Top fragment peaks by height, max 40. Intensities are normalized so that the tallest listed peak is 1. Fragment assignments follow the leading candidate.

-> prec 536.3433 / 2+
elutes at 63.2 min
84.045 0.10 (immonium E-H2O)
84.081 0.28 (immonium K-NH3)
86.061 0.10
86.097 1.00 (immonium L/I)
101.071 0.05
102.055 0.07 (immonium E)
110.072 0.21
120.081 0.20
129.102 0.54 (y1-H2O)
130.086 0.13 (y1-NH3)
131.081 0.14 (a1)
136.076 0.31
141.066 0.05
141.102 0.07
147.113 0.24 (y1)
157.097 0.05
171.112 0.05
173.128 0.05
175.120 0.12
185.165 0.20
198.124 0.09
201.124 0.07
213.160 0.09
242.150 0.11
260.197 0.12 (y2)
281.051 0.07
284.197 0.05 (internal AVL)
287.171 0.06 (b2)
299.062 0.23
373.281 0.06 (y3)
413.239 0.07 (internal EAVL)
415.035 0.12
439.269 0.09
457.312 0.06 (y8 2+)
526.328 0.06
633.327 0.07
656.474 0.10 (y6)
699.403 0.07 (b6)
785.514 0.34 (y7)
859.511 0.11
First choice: (cam)-TKEAVLLLK
Probability correct: 85%
PTMs: carbamidomethylation on the N-terminus
Molecular formula: C49H90N12O14
Calculated monoisotopic mass: 1070.6699 Da
Error: +2.0 ppm
Share of listed intensity explained: 57%
Protein match: Large ribosomal subunit protein uL4 (RPL4, P36578)
Position in protein: 164-172
Observed mass: 1070.672 Da
Order not shown by the fragments: A4-L6

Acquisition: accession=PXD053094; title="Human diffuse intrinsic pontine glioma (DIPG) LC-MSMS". Sample: Homo sapiens. Experimental condition: material: anti-Flag immunoprecipitate from whole-cell lysate; extract: Flag affinity pull-down, SDS-PAGE gel bands. Peptides were produced with trypsin as the protease. Tandem mass spectra were obtained on Q Exactive HF by means of HCD fragmentation.